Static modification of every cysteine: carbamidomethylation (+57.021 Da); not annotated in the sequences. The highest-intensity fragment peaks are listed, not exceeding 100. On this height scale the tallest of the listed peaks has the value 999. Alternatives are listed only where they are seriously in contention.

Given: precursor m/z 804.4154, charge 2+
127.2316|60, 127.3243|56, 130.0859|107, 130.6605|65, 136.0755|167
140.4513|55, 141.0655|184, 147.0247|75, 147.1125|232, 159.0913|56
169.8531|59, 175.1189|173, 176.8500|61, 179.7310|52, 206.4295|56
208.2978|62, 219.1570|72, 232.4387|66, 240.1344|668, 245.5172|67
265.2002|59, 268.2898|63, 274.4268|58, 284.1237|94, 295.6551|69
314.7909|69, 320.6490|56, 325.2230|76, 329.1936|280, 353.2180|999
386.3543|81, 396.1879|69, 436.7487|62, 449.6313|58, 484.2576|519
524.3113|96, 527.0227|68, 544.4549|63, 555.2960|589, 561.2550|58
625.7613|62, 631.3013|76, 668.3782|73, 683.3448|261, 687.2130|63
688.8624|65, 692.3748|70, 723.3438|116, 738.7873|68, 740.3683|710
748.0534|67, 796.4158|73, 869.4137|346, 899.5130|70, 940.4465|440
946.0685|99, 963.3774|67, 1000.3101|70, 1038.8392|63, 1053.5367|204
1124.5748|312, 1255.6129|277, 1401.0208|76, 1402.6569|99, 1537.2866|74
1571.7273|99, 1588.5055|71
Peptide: (carb)-PVLMALAEGPGAEGPR
Confidence in the match: very high, 99%
Modified residues: carbamylation on the N-terminus | Calculated monoisotopic mass: 1606.8137 Da | Precursor mass error: +1.6 ppm | Intensity explained: 64% | Protein: Transcription intermediary factor 1-beta (TRIM28, Q13263) | Measured neutral mass: 1606.816 Da | Stretches of unproven order: P10-E13, G14-P15
Annotation: b1 = 141.0655, y1 = 175.1189, b2 = 240.1344, int EGP = 284.1237, a3 = 325.2230, y3 = 329.1936, b3 = 353.2180, b4 = 484.2576, b5 = 555.2960, b6 = 668.3782, y7 = 683.3448, y8-NH3 = 723.3438, y8 = 740.3683, y9 = 869.4137, y10 = 940.4465, y11 = 1053.5367, y12 = 1124.5748, y13 = 1255.6129

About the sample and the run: Sampled organism(s): Homo sapiens. Conditions of this sample: clinical group: histologically normal; time: adult; material: CD4+ T cells; extract: basic reversed-phase peptide fractionation; method: basic reversed-phase fractionation, LTQ Orbitrap Elite; fraction: 16. Protease: trypsin. Fragmentation by HCD.